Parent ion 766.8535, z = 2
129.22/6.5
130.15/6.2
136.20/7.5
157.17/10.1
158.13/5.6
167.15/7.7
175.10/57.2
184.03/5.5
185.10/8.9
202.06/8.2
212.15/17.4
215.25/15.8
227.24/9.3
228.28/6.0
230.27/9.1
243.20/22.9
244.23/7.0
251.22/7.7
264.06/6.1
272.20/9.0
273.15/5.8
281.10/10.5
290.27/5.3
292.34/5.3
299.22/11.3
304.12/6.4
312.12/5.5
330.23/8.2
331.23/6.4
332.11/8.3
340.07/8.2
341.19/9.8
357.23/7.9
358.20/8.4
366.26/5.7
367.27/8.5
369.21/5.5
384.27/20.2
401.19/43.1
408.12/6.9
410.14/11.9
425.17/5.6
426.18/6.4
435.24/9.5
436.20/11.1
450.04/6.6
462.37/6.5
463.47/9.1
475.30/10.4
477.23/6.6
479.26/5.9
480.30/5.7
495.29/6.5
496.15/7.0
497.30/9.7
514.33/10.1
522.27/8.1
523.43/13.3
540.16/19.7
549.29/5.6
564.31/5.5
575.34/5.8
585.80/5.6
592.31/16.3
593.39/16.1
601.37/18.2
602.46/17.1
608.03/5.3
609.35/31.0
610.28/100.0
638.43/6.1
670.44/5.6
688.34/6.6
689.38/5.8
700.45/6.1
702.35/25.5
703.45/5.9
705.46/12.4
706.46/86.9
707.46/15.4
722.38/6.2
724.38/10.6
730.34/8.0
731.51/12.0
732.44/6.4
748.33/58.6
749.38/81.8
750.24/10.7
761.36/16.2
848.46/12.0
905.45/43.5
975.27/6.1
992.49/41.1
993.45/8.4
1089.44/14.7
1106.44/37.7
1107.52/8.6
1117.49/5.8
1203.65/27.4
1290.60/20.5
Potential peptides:
1. LESPNSGSC(+57.02)SLPER	secure
Mods: carbamidomethylation on C9
Error: -0.8 ppm
Intensity explained: 37%
Bond coverage: 12 of 13
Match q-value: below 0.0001
Protein match: Tectonin beta-propeller repeat-containing protein 2 (TECPR2, O15040)
Protein positions: 274-287
Protein's organism: Homo sapiens
Precursor neutral mass: 1531.692 Da
Order not shown by the fragments: L1-E2
What each peak is: 175.10 y1; 304.12 y2; 401.19 y3; 514.33 y4; 601.37 y5; 761.36 y6; 848.46 y7; 905.45 y8; 992.49 y9; 1106.44 y10; 1203.65 y11; 1290.60 y12; 243.20 b2; 330.23 b3; 157.17 y1-H2O; 384.27 y3-NH3; 312.12 b3-H2O; 610.28 b6-H2O; 215.25 a2; 993.45 y9 13C; 1107.52 y10 13C

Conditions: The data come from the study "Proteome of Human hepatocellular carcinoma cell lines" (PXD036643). The biological source of the sample is Homo sapiens. Cells lysed in T-PER with sonication, FASP trypsin digestion, high-pH reversed-phase tip fractionation into six fractions; nanoLC C18 80-min gradient on Orbitrap Fusion Lumos, DDA with HCD and ion-trap MS2. Recorded for this sample: run type: fraction series; strain: HCCLM3; material: cultured cells; health: hepatocellular carcinoma; medium: DMEM with 10% fetal bovine serum; extract: whole-cell lysate tryptic peptides, high-pH reversed-phase fractionated; fraction: 2. Digestion of the proteins employed trypsin. Precursor fragmentation: HCD. The fragment scans are low resolution (about ±0.5 m/z).